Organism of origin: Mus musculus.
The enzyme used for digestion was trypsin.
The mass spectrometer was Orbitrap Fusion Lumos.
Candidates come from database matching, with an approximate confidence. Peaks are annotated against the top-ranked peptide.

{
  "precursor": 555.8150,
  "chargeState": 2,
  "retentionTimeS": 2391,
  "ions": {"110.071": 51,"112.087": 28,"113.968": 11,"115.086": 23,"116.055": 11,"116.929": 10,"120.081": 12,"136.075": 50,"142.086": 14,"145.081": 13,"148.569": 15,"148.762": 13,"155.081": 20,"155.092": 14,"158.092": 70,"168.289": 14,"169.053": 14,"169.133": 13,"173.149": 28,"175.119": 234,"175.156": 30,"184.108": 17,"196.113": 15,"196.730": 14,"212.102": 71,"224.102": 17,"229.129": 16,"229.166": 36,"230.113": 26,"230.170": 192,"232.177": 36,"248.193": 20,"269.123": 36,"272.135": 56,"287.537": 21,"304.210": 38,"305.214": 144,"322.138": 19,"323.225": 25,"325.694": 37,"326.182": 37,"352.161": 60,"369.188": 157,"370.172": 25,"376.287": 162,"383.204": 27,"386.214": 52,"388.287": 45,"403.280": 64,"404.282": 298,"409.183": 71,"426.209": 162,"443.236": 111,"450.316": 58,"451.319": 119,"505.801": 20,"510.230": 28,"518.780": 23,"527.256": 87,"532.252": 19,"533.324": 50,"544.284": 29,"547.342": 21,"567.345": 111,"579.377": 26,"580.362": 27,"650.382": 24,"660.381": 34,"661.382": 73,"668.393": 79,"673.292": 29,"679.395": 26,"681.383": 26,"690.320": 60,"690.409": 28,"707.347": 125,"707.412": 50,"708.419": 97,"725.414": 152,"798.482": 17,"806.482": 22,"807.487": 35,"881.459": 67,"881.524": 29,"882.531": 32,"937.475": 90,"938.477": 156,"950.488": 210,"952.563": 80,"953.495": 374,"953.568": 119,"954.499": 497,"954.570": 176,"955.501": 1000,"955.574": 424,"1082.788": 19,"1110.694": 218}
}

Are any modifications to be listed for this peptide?
Yes - a TMTpro tag on the N-terminus.

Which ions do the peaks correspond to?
{"175.119": "y1", "386.214": "y3", "443.236": "y4", "544.284": "y5", "707.347": "y6", "404.282": "b1", "567.345": "b2", "668.393": "b3", "725.414": "b4", "158.092": "y1-NH3", "272.135": "y2-NH3", "369.188": "y3-NH3", "426.209": "y4-NH3", "527.256": "y5-NH3", "690.320": "y6-NH3", "650.382": "b3-H2O", "376.287": "a1", "269.123": "GPN internal", "322.138": "YTG internal", "370.172": "TGPN internal", "112.087": "imm. R-NH3", "136.075": "imm. Y", "305.214": "tag ion"}

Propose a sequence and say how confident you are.
(tmtpro)-VYTGPNR
Estimated probability: 0.98
Runners-up: none

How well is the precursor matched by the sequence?
Theory gives m/z 555.8150; the error is then 0.0 ppm.

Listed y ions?
y1, y3, y4, y5 and y6.